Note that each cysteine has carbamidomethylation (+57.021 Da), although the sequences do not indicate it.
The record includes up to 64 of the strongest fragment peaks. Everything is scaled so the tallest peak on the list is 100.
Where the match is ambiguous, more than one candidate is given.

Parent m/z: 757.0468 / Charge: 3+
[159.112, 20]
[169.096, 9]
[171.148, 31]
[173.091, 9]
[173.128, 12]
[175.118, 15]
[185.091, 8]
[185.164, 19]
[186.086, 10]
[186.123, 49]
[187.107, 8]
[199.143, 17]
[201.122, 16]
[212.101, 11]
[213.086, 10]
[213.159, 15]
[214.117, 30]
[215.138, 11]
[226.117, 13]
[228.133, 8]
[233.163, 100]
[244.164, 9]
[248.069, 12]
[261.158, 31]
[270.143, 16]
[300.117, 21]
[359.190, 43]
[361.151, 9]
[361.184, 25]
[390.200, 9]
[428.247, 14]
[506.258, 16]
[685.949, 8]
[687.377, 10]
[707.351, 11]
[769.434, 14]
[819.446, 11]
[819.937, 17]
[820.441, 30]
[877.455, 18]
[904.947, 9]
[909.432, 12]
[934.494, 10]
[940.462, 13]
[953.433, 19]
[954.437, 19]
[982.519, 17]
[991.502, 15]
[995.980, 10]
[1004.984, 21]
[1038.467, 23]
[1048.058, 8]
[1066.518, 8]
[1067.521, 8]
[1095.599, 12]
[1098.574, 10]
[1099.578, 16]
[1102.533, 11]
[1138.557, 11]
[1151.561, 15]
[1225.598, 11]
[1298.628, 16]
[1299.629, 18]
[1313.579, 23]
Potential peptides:
1) FIEAGQYNNHLYGTSIQSVK, 90%
PTMs: none
Calculated monoisotopic mass: 2268.1175 Da
Precursor error: +0.5 ppm
Matched intensity: 27%
Backbone bonds with an ion: 6 of 19
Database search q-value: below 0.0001
Identified fragments:
a2: 233.163
GTSI internal: 359.190
b2: 261.158
y18++: 1004.984
y9: 982.519
IQSV internal: 428.247
y17++: 940.462
y10: 1095.599
y8: 819.446
y18-H2O++: 995.980
b3: 390.200
y16++: 904.947

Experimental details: The sample analysed here came from Sparus aurata. Experimental condition: material: skin mucus; treatment: hypoxia. Protein cleavage by trypsin. Measured on Q Exactive.